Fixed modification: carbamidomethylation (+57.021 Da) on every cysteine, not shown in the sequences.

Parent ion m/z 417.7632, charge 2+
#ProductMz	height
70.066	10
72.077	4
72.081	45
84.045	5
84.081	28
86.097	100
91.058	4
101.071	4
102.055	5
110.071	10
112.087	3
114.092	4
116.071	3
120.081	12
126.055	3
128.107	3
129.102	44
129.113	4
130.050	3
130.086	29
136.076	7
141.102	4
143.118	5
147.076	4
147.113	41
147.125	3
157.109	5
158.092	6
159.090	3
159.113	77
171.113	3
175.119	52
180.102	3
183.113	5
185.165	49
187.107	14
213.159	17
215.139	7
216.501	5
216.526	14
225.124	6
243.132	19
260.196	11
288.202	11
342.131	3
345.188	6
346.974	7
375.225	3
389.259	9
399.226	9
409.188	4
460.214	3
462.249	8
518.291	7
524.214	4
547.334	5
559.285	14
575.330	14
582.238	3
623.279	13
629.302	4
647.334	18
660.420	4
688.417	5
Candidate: RYAALLK (tentative, 60%)
Precursor neutral mass: 833.512 Da
Marked peaks: 86.10 (imm L/I) | 129.10 (y1-H2O) | 147.11 (y1) | 130.09 (y1-NH3) | 84.08 (imm K-NH3) | 575.33 (b5) | 260.20 (y2) | 462.25 (b4) | 136.08 (imm Y) | 547.33 (a5) | 688.42 (b6) | 129.11 (a1) | 660.42 (a6) | 112.09 (imm R-NH3)

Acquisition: Sample species: Mus musculus. Cleavage enzyme: trypsin. Spectra were acquired by HCD fragmentation.